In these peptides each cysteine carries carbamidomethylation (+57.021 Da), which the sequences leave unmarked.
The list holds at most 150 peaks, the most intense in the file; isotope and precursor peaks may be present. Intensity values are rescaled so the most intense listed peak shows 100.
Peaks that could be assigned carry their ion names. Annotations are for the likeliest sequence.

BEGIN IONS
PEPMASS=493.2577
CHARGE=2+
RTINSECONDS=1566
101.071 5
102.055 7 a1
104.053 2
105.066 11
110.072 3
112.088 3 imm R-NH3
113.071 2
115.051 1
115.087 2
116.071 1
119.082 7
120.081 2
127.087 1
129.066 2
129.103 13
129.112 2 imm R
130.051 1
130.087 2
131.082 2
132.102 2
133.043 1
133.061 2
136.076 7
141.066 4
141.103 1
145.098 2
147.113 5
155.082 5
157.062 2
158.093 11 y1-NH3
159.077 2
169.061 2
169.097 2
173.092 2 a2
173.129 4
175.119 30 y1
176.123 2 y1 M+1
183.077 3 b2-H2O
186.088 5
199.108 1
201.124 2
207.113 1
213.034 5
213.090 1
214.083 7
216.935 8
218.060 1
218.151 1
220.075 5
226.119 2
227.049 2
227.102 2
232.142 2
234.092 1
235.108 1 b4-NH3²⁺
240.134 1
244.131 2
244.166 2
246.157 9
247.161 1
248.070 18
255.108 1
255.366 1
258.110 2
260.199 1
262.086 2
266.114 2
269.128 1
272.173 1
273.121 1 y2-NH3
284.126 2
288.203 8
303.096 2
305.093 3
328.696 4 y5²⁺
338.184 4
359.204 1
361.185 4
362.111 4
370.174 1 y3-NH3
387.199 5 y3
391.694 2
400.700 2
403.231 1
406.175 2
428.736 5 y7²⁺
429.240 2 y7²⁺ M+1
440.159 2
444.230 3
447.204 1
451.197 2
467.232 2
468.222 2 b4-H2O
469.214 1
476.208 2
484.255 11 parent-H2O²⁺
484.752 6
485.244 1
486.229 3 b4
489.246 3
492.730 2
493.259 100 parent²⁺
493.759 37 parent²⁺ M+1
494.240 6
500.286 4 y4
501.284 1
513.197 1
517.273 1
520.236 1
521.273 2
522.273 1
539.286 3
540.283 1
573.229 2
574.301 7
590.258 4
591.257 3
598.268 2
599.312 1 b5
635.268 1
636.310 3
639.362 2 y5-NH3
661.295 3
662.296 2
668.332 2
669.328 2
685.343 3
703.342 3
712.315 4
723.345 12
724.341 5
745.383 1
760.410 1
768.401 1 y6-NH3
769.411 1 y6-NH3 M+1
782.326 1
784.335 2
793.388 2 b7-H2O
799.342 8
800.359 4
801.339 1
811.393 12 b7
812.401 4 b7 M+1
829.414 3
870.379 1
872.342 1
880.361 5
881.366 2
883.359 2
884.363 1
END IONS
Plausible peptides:
1) EAERLPDR (prob. 98%)
Chemical formula: C40H68N14O15 | Share of listed intensity explained: 42% | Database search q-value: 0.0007 | Order not shown by the fragments: A2-E3, P6-D7

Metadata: Taxonomy: Homo sapiens. Experimental condition: material: brain tissue; clinical group: idiopathic Parkinson's disease. The peptides come from proteins digested with trypsin. Spectra were acquired by HCD fragmentation; the instrument was Q Exactive HF.